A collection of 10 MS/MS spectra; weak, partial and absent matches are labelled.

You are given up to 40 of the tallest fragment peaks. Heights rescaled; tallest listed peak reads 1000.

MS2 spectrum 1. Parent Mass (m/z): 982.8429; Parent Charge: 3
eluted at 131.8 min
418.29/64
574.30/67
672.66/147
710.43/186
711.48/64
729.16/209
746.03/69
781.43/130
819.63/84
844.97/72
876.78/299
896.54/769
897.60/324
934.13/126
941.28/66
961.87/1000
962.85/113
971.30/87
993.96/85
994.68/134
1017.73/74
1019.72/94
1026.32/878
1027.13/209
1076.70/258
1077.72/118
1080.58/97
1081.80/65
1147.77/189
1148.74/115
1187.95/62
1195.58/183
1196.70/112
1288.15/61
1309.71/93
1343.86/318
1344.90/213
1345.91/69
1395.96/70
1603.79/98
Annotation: 418.29 b1; 574.30 y11++; 672.66 y13++; 710.43 y6; 711.48 y6 13C; 729.16 b10++; 746.03 y14++; 781.43 b4; 819.63 y15++; 876.78 y16++; 896.54 b5; 897.60 b5 13C; 934.13 y17++; 1019.72 y9; 1026.32 y19++; 1076.70 y10; 1077.72 y10 13C; 1080.58 b7; 1147.77 y11; 1148.74 y11 13C; 1187.95 b19++; 1195.58 b8; 1196.70 b8 13C; 1309.71 b9; 1343.86 y13; 1344.90 y13 13C; 1603.79 b11
Leading candidate: [TMTpro]-IYAEDPSN[Deamidated]NFM[Oxidation]PVAGPLVHLSTPR, 85%; or [TMTpro]-IYAEDPSNN[Deamidated]FM[Oxidation]PVAGPLVHLSTPR, 10%
The fragments leave the site open.
PTMs: a TMTpro tag on the N-terminus, deamidation on N8 and oxidation on M11
Chemical formula: C126[13C]7H205N31[15N]2O40S
Neutral mass: 2945.507 Da

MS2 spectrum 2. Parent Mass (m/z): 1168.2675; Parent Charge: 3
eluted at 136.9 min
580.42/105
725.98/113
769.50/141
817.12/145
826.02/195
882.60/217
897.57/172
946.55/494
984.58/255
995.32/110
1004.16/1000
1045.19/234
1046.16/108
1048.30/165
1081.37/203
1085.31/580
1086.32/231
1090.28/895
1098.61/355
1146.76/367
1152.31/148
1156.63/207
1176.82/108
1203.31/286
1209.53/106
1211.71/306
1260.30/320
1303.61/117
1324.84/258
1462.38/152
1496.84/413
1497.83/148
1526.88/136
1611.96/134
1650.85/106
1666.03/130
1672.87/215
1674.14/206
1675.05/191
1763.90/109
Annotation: 580.42 y2; 725.98 b9++; 769.50 b10++; 826.02 b11++; 882.60 b12++; 897.57 y5; 946.55 b5 or b13++; 984.58 y6; 1004.16 b14++; 1090.28 b16++; 1098.61 y7; 1146.76 b17++; 1203.31 b18++; 1211.71 y8; 1260.30 b19++; 1303.61 b20++; 1324.84 y9; 1462.38 b23++; 1496.84 y11; 1497.83 y11 13C; 1526.88 b24++; 1611.96 y12; 1650.85 b11; 1763.90 b12
Leading candidate: [TMTpro]-IRQEDENFNSLLQN[Deamidated]GDILNSSTEEK[TMTpro], 98%
PTMs: a TMTpro tag on the N-terminus, deamidation on N14 and a TMTpro tag on K25
Chemical formula: C136[13C]14H242N36[15N]4O55
Neutral mass: 3501.781 Da

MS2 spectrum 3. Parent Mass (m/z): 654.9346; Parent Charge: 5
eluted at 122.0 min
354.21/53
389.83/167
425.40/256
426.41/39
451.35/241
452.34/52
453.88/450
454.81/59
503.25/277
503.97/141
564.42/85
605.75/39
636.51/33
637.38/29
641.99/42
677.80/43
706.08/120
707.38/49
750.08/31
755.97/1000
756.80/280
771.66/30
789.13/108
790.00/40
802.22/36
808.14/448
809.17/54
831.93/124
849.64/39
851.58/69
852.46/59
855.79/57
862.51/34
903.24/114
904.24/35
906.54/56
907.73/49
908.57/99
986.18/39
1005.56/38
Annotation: 389.83 b5++; 425.40 b6++; 451.35 y1; 452.34 y1 13C; 453.88 b7++; 503.25 b8++; 564.42 y2; 636.51 b3; 755.97 y17+++; 789.13 y18+++; 808.14 y19+++; 849.64 b6; 906.54 b7; 1005.56 b8
Leading candidate: [TMTpro]-SIMAAAGVPVVEGYHGEDQSDQC[Carbamidomethyl]LK[TMTpro] with an M+1 precursor, 75%; or [TMTpro]-SIMAAAGVPVVEGYHGEDQ[Deamidated]SDQC[Carbamidomethyl]LK[TMTpro], 10%
The extra dalton could be deamidation or an isotope peak.
Neutral mass: 3269.637 Da (M+1 peak)

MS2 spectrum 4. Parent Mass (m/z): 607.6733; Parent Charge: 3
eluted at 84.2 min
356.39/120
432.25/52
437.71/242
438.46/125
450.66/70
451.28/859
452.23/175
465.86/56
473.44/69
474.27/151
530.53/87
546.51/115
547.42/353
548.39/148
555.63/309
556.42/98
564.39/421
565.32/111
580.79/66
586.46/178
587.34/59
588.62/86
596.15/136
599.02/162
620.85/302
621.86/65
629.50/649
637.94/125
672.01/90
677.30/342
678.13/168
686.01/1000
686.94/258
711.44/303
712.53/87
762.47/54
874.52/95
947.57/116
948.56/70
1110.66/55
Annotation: 356.39 y3++; 437.71 y4++; 451.28 y1; 452.23 y1 13C; 473.44 y5++; 474.27 b6++; 530.53 y6++; 555.63 b7++; 564.39 y2; 565.32 y2 13C; 629.50 b8++; 677.30 b9-H2O++ or b9-NH3++; 686.01 b9++; 711.44 y3; 712.53 y3 13C; 762.47 b4; 874.52 y4; 947.57 b6; 948.56 b6 13C; 1110.66 b7
Leading candidate: K[TMTpro]DVDNAYM[Oxidation]IK[TMTpro], 90%; or [TMTpro]-KDVDNAYM[Oxidation]IK[TMTpro], 10%
The fragments leave the site open.
PTMs: a TMTpro tag on K1, oxidation on M8 and a TMTpro tag on K10
Chemical formula: C68[13C]14H135N15[15N]4O24S
Neutral mass: 1819.998 Da

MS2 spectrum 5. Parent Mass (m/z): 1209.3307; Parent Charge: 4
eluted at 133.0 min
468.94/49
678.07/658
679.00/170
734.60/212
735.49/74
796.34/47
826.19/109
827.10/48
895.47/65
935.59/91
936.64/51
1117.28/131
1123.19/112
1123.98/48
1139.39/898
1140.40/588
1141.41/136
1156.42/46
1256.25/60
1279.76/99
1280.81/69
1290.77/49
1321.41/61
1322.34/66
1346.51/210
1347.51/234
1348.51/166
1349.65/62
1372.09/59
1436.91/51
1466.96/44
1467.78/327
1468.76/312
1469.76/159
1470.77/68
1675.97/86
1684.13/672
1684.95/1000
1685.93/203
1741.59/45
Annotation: 678.07 b9++; 734.60 b10++; 796.34 b4; 826.19 y13++; 895.47 b5; 935.59 y6; 936.64 y6 13C; 1321.41 y23++; 1372.09 y24++; 1467.78 b10; 1468.76 b10 13C; 1684.13 y30++
Leading candidate: [TMTpro]-SQEM[Oxidation]VMEQAIPPDSVETPTDSETDGSTPVADFDAPGTTQK[TMTpro] with an M+1 precursor, 45%; or [TMTpro]-SQEM[Oxidation]VMEQAIPPDSVETPTDSETDGSTPVADFDAPGTTQ[Deamidated]K[TMTpro], 10%
The extra dalton could be deamidation or an isotope peak.
Neutral mass: 4833.294 Da (M+1 peak)

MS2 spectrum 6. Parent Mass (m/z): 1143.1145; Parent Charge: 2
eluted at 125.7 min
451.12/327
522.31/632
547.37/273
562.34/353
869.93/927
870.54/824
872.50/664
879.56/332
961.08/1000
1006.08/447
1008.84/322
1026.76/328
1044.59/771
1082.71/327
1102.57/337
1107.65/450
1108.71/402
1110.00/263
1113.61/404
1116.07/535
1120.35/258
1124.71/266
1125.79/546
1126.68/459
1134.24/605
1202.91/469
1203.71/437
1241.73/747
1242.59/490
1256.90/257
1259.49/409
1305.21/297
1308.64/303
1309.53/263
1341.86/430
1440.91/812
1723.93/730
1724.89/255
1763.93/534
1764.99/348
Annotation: 522.31 y2; 562.34 b3; 879.56 y5; 1026.76 y6; 1044.59 b8; 1113.61 b9-H2O; 1134.24 prec-H2O++; 1241.73 y8; 1242.59 y8 13C; 1723.93 y13; 1724.89 y13 13C; 1763.93 b14; 1764.99 b14 13C
Leading candidate: [TMTpro]-GLSPAQADSQFLEN[Deamidated]AK[TMTpro], 80%
Neutral mass: 2284.214 Da

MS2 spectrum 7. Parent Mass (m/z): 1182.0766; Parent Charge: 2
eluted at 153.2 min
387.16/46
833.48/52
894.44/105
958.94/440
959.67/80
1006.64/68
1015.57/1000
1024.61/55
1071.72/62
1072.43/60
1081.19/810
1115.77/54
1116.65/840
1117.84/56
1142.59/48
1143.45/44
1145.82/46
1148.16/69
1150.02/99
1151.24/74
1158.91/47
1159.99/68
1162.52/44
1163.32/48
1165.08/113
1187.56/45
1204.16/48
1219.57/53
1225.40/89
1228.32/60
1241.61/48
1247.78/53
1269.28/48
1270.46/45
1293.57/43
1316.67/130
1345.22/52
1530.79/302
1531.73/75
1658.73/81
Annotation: 833.48 y7; 1006.64 b6-H2O; 1024.61 b6; 1187.56 b7; 1316.67 b8; 1530.79 b10; 1531.73 b10 13C; 1658.73 b11
Leading candidate: [TMTpro]-SDLEM[Oxidation]QYETLQEELMAL, 90%
PTMs: a TMTpro tag on the N-terminus and oxidation on M5
Chemical formula: C95[13C]7H164N20[15N]2O37S2
Neutral mass: 2362.139 Da

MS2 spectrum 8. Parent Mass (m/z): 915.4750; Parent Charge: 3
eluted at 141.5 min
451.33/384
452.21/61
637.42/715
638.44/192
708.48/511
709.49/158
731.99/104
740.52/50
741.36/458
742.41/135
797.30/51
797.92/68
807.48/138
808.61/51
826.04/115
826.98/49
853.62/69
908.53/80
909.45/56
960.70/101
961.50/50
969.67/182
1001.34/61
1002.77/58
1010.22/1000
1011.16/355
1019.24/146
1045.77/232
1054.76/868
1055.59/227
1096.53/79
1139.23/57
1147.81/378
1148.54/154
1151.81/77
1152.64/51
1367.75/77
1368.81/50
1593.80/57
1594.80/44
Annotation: 451.33 y1; 452.21 y1 13C; 637.42 y2; 638.44 y2 13C; 708.48 y3; 709.49 y3 13C; 731.99 b13-H2O++; 741.36 b4; 742.41 b4 13C; 797.30 b14++; 807.48 y4; 808.61 y4 13C; 826.04 b15++; 908.53 y5; 960.70 b17-H2O++; 969.67 b17++; 1002.77 y17++; 1010.22 b18-H2O++; 1019.24 b18++; 1045.77 b19-H2O++; 1054.76 b19++; 1147.81 b20++; 1151.81 y7; 1152.64 y7 13C; 1593.80 b14; 1594.80 b14 13C
Leading candidate: [TMTpro]-YDSAPATDGS[Dehydrated]GTALGWTVAWK[TMTpro], 30%; or [TMTpro]-YDSAPATDGSGT[Dehydrated]ALGWTVAWK[TMTpro], 25%; or [TMTpro]-YDSAPATD[Dehydrated]GSGTALGWTVAWK[TMTpro], 15%; or [TMTpro]-YDSAPAT[Dehydrated]DGSGTALGWTVAWK[TMTpro], 15%
The fragments leave the site open.
Neutral mass: 2743.403 Da

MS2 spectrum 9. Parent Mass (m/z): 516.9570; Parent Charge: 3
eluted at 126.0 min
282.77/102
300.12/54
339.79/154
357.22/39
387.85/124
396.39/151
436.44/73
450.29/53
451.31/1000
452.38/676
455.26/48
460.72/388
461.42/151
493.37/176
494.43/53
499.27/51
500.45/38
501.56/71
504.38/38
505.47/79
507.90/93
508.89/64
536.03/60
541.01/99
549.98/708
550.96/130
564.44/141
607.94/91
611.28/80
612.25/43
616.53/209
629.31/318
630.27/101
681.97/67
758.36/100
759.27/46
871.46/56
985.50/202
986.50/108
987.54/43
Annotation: 282.77 y2++; 300.12 b3-H2O; 339.79 y3++; 396.39 y4++; 436.44 b8++; 451.31 y1; 460.72 y5++; 493.37 b9++; 541.01 b10-H2O++; 549.98 b10++; 564.44 y2; 611.28 b6-H2O; 612.25 b6-H2O 13C; 616.53 y8++; 629.31 b6; 630.27 b6 13C; 681.97 y9++; 758.36 b7; 759.27 b7 13C; 871.46 b8; 985.50 b9; 986.50 b9 13C
Leading candidate: VSMPDVELNLK[TMTpro], 99%
PTMs: a TMTpro tag on K11
Chemical formula: C62[13C]7H118N14[15N]2O21S
Neutral mass: 1547.849 Da

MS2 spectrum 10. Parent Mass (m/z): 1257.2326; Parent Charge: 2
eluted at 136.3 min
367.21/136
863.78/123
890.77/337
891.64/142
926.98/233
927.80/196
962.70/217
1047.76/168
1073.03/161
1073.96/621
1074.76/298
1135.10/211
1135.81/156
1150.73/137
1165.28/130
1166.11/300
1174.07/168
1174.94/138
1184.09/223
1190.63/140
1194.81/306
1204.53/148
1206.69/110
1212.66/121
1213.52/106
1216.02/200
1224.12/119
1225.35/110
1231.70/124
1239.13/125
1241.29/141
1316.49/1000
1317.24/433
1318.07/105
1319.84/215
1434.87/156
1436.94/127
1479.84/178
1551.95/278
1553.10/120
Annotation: 891.64 y5; 962.70 y6; 1194.81 b5; 1206.69 y8; 1319.84 y9; 1434.87 y10; 1436.94 b7; 1551.95 b8; 1553.10 b8 13C
Leading candidate: [TMTpro]-NK[TMTpro]LN[Deamidated]DLEDALQQAK[TMTpro], 65%; or [TMTpro]-N[Deamidated]K[TMTpro]LNDLEDALQQAK[TMTpro], 30%
The fragments leave the site open.
Neutral mass: 2512.451 Da

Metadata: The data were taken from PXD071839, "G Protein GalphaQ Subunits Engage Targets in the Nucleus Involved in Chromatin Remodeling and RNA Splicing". Organism(s): Homo sapiens. The sample: strain: HEK293A; material: cells; extract: streptavidin pulldown of biotinylated proteins; multiplexed conditions: Galphaq(Q209L)-TurboID, Galphaq(wild type)-TurboID, TurboID-CaaX control. Enzymatic digestion was performed using trypsin. The mass spectrometer used was Orbitrap Fusion, with CID as the fragmentation method. Fragment masses are of low resolution, good to about 0.5 m/z.